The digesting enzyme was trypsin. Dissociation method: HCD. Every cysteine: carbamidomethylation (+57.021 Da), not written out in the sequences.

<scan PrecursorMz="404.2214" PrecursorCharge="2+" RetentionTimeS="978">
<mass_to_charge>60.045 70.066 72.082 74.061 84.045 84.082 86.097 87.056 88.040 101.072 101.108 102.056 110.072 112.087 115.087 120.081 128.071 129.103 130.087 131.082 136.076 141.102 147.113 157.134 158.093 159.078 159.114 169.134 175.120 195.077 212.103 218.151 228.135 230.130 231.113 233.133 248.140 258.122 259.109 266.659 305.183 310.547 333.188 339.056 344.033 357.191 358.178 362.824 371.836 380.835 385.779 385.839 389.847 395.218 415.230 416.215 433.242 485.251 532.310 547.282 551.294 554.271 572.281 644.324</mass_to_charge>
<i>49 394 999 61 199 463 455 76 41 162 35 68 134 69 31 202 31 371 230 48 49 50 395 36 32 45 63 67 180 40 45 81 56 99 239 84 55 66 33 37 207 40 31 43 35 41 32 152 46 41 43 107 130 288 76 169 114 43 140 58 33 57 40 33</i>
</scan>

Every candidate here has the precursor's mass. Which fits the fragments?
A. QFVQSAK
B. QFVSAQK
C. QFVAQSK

A = QFVQSAK. In terms of matched b and y ions, the counts are 6 for A, 4 for B and 4 for C.

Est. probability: 0.99
Assigned peaks: S immonium 60.045 | V immonium 72.082 | Q-NH3 immonium 84.045 | K-NH3 immonium 84.082 | a1 101.072 | K immonium 101.108 | F immonium 120.081 | y1-H2O 129.103 | y1-NH3 130.087 | int. SA-CO 131.082 | y1 147.113 | int. SA 159.078 | y2 218.151 | int. VQ 228.135 | a2 248.140 | b2-H2O 258.122 | b2-NH3 259.109 | y5^2 266.659 | y3 305.183 | b3-H2O 357.191 | b3-NH3 358.178 | precursor-H2O^2 395.218 | y4-H2O 415.230 | y4-NH3 416.215 | y4 433.242 | b4-H2O 485.251 | y5 532.310 | b5-H2O 572.281